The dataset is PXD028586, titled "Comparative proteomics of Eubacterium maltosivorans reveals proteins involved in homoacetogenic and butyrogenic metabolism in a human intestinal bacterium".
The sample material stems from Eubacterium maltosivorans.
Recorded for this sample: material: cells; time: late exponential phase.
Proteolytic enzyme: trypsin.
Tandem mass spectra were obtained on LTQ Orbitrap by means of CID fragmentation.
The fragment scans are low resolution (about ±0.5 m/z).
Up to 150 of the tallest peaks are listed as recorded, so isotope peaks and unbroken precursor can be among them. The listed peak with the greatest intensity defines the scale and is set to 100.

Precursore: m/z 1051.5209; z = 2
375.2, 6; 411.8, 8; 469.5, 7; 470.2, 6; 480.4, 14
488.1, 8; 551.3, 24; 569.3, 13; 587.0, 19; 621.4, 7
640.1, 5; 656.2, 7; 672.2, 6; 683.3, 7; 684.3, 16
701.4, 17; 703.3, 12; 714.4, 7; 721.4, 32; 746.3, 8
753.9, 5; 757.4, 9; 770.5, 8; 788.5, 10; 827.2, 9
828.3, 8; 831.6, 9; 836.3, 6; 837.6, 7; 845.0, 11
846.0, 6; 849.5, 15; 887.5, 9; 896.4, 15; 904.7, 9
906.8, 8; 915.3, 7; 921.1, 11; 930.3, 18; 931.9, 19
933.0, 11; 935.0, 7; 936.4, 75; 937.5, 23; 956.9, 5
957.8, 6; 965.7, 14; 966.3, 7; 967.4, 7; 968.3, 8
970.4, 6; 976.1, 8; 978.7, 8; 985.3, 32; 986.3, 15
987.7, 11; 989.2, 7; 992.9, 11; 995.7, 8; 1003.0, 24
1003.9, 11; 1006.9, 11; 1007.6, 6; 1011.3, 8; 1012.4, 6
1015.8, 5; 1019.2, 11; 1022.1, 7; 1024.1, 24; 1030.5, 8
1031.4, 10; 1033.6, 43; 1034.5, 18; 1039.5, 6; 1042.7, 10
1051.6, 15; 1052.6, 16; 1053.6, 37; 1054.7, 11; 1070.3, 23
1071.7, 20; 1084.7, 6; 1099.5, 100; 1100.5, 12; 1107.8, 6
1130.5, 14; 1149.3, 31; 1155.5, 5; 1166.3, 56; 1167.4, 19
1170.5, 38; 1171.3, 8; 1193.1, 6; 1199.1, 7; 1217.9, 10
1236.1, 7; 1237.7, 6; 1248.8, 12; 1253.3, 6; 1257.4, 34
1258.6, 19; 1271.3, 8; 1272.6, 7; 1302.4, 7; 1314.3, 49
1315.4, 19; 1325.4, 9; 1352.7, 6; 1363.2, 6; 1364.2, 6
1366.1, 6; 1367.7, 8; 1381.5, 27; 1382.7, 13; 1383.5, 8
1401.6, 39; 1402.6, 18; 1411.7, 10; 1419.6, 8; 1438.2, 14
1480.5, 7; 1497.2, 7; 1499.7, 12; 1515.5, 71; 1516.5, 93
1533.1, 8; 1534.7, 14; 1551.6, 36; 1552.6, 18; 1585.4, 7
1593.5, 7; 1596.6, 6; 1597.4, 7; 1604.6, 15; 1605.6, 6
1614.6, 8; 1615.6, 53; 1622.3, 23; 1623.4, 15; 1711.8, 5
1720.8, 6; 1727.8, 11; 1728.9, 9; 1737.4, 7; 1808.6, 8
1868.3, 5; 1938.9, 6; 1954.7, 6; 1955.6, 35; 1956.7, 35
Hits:
1) TAAMLVNSGSAYSQGLADAFK | 99%
Modified residues: none; Calculated monoisotopic mass: 2101.0150 Da; Precursor error: +5.8 ppm; Explained intensity: 49%; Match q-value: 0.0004
Explained peaks: y10 1099.5, y9 936.4, y15 1515.5, b12 1166.3, y13 1314.3, y14 1401.6, y11 1170.5, b16 1551.6, b20 1955.6, b20 iso1 1956.7, y12 1257.4, b11-H2O 985.3, y7 721.4, b14 1381.5, y5 551.3, y9 iso1 937.5, b12 iso1 1167.4, y13 iso1 1315.4, b6 587.0, y12 iso1 1258.6, y14 iso1 1402.6, b16 iso1 1552.6, b7 or y14++ 701.4, b7-NH3 684.3, b17-H2O 1604.6, y8 849.5, b11-H2O iso1 986.3, b16-NH3 1534.7, y19++ 965.7, y4 480.4, b6-H2O 569.3, y10 iso1 1100.5, y7-H2O 703.3, y17 1727.8, b8 788.5, p-H2O++ 1042.7, b9-H2O 827.2, y17 iso1 1728.9, b5 488.1, y11 iso1 1171.3, b19 1808.6, y16 1614.6, b10-NH3 915.3, b7-H2O 683.3, y16-H2O 1596.6, b5-H2O 470.2, b13 1253.3, b20-NH3 1938.9, b4 375.2